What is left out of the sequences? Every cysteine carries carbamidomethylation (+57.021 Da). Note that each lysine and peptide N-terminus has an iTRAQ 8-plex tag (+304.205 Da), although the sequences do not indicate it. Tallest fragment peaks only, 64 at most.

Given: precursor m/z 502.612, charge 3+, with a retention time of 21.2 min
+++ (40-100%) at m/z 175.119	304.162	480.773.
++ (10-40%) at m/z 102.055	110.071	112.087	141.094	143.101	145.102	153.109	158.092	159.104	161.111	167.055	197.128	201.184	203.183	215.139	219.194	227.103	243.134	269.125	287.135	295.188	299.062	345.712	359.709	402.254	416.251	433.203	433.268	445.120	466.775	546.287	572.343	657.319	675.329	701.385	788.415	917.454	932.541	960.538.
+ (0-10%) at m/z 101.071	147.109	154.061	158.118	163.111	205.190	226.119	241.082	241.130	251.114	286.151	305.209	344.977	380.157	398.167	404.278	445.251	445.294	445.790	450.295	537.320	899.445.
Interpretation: QRELEIEER [0.99]
PTMs: only the fixed ones; Formula: C56[13C]7H108N19[15N]O22; Share of listed intensity explained: 62%; Bonds covered: 8 of 8; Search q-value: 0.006; Precursor neutral mass: 1504.814 Da
Ions assigned:
| m/z | ion |
|---|---|
| 175.12 | y1 +R |
| 304.16 | y2 +E |
| 433.20 | y3 +E |
| 546.29 | y4 +I |
| 675.33 | y5 +E |
| 788.42 | y6 +L |
| 917.45 | y7 +E |
| 433.27 | b1 +Q |
| 295.19 | b2^2 +R |
| 359.71 | b3^2 +E |
| 416.25 | b4^2 +L |
| 960.54 | b5 +E |
| 480.77 | b5^2 |
| 537.32 | b6^2 +I |
| 158.09 | y1-NH3 |
| 286.15 | y2-H2O |
| 287.14 | y2-NH3 |
| 657.32 | y5-H2O |
| 899.45 | y7-H2O |
| 572.34 | b2-NH3 |
| 701.39 | b3-NH3 |
| 932.54 | a5 |
| 215.14 | internal EL-CO |
| 243.13 | internal EL |
| 101.07 | Q immonium |
| 102.06 | E immonium |
| 112.09 | R-NH3 immonium |
| 305.21 | intact tag |

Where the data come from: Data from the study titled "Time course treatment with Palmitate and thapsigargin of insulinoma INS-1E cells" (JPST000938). Species: Rattus rattus. The sample: material: INS-1E insulinoma cells; strain: INS-1E. Protease used: trypsin. MS instrument: LTQ Orbitrap Velos | fragmentation: HCD.